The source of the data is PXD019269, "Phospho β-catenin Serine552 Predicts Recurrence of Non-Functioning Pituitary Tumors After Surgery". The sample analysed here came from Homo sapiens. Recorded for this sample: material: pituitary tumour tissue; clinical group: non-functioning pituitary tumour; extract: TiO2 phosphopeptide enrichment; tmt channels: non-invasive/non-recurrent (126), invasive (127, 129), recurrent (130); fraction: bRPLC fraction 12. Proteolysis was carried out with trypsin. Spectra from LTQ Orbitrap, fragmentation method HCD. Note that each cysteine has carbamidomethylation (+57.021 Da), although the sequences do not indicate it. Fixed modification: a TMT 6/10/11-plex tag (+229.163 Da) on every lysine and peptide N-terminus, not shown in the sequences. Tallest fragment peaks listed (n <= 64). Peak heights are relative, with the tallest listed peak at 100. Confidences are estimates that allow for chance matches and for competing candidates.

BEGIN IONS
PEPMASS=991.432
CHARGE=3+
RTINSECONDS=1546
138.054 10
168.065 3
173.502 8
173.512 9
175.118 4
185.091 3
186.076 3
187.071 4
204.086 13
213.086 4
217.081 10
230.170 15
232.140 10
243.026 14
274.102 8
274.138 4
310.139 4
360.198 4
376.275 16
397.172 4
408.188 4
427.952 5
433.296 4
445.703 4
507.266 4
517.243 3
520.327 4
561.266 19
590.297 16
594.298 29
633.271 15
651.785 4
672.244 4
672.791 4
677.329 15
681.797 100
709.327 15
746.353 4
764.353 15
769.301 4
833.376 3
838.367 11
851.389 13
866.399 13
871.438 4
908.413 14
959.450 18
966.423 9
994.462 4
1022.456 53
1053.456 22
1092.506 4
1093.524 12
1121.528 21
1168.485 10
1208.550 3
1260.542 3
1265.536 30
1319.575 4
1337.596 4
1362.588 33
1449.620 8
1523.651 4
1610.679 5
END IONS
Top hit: GTSDSSSGNVSEGESPPDSQEDSFQGR
Confidence: 0.99
Modifications: only the fixed ones; Molecular formula: C115[13C]4H183N34[15N]O54; Monoisotopic mass: 2971.2754 Da; Explained intensity: 76%; Cleavages seen: 22 of 26; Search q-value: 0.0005; Taxon: Homo sapiens; Precursor neutral mass: 2971.274 Da; Order not fixed by the main ion series: G1-D4, G13-E14
Fragment assignments:
y1 175.118
y2 232.140
y3 360.198
y4 507.266
y5 594.298
y6 709.327
y7 838.367
y8 966.423
y9 1053.456
y10 1168.485
y11 1265.536
y11++ 633.271
y12 1362.588
y12++ 681.797
y13 1449.620
b4 590.297
b5 677.329
b6 764.353
b7 851.389
b8 908.413
b9 1022.456
b10 1121.528
b11 1208.550
b12 1337.596
b14 1523.651
b15 1610.679
y12-H2O++ 672.791
b6-H2O 746.353
b7-H2O 833.376
a9 994.462
a10 1093.524
SP internal 185.091
EG internal 187.071
PD internal 213.086
SE internal 217.081
SEG internal 274.102
PPD internal 310.139
SPPD internal 397.172
PDSQED internal 672.244
tag ion 230.170